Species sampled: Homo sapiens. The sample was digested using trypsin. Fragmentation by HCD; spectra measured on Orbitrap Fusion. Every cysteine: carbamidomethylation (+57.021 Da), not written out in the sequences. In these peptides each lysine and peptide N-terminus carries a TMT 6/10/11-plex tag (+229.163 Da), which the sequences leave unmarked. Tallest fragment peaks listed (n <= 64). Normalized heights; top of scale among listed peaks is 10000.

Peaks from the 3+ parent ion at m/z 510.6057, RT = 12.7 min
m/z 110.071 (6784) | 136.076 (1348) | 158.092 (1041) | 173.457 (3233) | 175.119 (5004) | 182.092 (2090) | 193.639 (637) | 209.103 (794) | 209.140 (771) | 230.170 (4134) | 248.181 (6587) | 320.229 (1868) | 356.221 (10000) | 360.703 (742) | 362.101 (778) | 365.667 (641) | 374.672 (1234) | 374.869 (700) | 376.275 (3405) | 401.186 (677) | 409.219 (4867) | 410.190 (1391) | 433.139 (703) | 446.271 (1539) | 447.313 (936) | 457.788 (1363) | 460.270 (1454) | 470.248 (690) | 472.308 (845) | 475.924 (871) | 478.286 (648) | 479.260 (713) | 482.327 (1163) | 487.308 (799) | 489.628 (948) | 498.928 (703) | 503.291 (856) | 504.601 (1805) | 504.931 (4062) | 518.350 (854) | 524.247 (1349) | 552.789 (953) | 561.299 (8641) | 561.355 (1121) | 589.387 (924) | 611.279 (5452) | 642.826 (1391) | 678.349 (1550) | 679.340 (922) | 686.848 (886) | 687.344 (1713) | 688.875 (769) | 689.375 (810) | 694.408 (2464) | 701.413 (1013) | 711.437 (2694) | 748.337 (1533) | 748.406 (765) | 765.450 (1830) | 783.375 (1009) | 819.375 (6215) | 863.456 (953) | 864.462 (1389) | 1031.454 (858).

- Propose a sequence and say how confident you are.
  1. RLPDAHSDYAR - 99%

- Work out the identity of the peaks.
  110.071 [imm H] | 136.076 [imm Y] | 158.092 [y1-NH3+] | 175.119 [y1+] | 193.639 [b1++] | 209.103 [int AH] | 230.170 [tag ion] | 356.221 [b4++] | 365.667 [y6-H2O++] | 374.672 [y6++] | 401.186 [y7-H2O++] | 409.219 [y3+] | 410.190 [y7++] | 460.270 [b6++] | 482.327 [b2-NH3+] | 504.601 [parent-H2O+++] | 504.931 [parent-NH3+++] | 524.247 [y4+] | 552.789 [b8-NH3++] | 561.299 [b8++] | 611.279 [y5+] | 642.826 [b9++] | 678.349 [b10++] | 694.408 [b4-NH3+] | 711.437 [b4+] | 748.337 [y6+] | 765.450 [b5-NH3+] | 819.375 [y7+] | 1031.454 [y9+]

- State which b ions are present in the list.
  b1, b4, b6, b8, b9 and b10.

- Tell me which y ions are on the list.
  y1, y3, y4, y5, y6, y7 and y9.

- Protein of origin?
  RNA-binding protein 14 (RBM14, Q96PK6), residues 637 to 647.

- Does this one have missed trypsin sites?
  1, located after R1.